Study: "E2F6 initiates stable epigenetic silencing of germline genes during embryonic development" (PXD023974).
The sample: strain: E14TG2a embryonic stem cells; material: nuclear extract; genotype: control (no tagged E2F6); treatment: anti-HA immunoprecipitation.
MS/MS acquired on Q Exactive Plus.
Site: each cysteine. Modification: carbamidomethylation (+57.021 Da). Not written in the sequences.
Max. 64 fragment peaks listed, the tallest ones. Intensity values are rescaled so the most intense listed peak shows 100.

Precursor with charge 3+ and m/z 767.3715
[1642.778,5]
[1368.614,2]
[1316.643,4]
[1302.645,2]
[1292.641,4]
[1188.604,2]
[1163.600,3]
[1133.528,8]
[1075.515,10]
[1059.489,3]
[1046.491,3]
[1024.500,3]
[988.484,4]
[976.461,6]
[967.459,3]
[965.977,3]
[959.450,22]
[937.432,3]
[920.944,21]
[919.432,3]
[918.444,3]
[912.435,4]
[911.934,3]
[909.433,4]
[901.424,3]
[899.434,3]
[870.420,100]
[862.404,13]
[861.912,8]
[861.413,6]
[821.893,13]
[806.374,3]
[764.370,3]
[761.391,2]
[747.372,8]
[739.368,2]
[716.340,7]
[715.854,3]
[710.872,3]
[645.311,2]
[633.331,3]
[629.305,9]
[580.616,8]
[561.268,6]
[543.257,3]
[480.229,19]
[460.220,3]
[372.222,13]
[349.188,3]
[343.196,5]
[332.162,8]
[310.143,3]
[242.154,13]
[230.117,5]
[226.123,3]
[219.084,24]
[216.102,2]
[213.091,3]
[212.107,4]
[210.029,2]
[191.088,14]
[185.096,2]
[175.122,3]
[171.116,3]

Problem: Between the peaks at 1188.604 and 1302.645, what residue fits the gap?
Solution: Gap of 114.041 observed, consistent with residue mass 114.043 for asparagine (N).

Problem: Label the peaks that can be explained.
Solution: int(PD) at 213.091; int(LQ) at 242.154; int(PPD) at 310.143; b3 at 332.162; int(LQT) at 343.196; y3 at 372.222; b4 at 460.220; b5-H2O at 543.257; b5 at 561.268; y5 at 629.305; y13^2+ at 715.854; y6 at 716.340; y15^2+ at 821.893; y16-H2O^2+ at 861.413; y16-NH3^2+ at 861.912; y16-NH3^2+ M+1 at 862.404; y17-H2O^2+ at 911.934; y17-NH3^2+ at 912.435; y17^2+ at 920.944; y18-NH3^2+ at 976.461; y9 at 988.484; y10 at 1075.515; y11 at 1188.604; y12 at 1302.645; y15 at 1642.778

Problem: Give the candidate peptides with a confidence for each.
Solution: SMLQTPPDQNLSGSKSPCPQK [0.99]